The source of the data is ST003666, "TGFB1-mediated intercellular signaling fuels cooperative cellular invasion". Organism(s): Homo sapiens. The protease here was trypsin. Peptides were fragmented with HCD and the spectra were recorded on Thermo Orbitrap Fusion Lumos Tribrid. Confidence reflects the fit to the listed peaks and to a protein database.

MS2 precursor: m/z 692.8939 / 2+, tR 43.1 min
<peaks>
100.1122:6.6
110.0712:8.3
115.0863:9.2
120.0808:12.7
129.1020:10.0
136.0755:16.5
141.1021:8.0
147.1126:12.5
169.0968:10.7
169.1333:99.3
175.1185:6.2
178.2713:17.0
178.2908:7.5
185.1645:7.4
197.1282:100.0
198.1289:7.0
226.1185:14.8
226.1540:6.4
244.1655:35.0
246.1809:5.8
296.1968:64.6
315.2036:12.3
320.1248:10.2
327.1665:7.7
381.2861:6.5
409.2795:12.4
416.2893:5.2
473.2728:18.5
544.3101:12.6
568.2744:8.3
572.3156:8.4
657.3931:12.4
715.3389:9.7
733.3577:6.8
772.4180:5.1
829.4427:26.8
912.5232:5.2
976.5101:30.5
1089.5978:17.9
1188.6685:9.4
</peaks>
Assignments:
- b2, 197.13
- a2, 169.13
- b3, 296.20
- y2, 244.17
- y10, 976.51
- y9, 829.44
- y5, 473.27
- y11, 1089.60
- immonium F, 120.08
- y6, 544.31
- y1, 147.11
- y7, 657.39
- b4, 409.28
- y3, 315.20
- AP internal, 169.10
- FGD internal, 320.12
- y1-H2O, 129.10
- y12, 1188.67
- AP-CO internal, 141.10
- GTAP internal, 327.17
- a4, 381.29
- y2-H2O, 226.15
- b9, 912.52
- y8, 772.42
Top hit: PVVLFGDLAGTAPK, probability 99%
Molecular formula: C65H105N15O18; Cleavages seen: 11 of 13; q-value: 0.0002; Source protein: Epididymis-specific alpha-mannosidase (MAN2B2, Q9Y2E5); Position in protein: 846-859; Protein's organism: Homo sapiens; Precursor neutral mass: 1383.773 Da